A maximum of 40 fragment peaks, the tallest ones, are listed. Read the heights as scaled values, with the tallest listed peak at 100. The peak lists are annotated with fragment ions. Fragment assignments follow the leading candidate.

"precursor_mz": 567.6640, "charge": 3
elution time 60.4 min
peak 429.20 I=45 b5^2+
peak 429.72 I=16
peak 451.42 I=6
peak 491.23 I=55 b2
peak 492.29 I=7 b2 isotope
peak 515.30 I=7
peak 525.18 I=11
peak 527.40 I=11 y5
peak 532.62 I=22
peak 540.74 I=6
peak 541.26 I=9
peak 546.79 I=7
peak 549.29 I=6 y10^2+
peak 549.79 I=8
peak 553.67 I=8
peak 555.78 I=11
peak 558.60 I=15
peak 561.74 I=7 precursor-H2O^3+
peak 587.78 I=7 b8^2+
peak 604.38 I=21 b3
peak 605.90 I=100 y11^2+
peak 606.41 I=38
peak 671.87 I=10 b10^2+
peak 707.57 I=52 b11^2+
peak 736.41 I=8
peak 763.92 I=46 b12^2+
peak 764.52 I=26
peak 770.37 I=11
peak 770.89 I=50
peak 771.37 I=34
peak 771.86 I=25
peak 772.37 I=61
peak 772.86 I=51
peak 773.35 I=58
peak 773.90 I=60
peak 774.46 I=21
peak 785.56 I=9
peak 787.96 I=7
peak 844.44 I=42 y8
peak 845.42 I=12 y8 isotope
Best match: [+304.2071]-GELPRPGYPAALR, 0.99
Chemical formula: C71[13C]7H126N20[15N]2O20
Calculated mass: 1699.9694 Da
Mass error: +0.4 ppm
Bond coverage: 7 of 12
From protein: Polymerase nucleotidyl transferase domain-containing protein (KY5_1927c, A0A291Q626)
Residues: 144-156
Species: Streptomyces formicae
Measured neutral mass: 1699.970 Da
Stretches of unproven order: G1-E2, P4-R5, P6-Y8, P9-A10

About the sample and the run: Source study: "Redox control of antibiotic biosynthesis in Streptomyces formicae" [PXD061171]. This sample is of Streptomyces formicae origin. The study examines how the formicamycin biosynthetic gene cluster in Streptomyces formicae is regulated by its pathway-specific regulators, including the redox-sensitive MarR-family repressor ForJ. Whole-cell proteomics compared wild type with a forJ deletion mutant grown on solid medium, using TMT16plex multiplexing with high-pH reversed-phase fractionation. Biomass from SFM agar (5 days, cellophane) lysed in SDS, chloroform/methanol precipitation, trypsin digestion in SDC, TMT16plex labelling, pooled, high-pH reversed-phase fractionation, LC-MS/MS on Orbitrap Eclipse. Sample conditions: material: whole-cell biomass; medium: SFM agar; time: 5 days growth. The digesting enzyme was trypsin. The mass spectrometer used was Orbitrap Eclipse, with CID as the fragmentation method. MS2 resolution: low (0.5 m/z tolerance).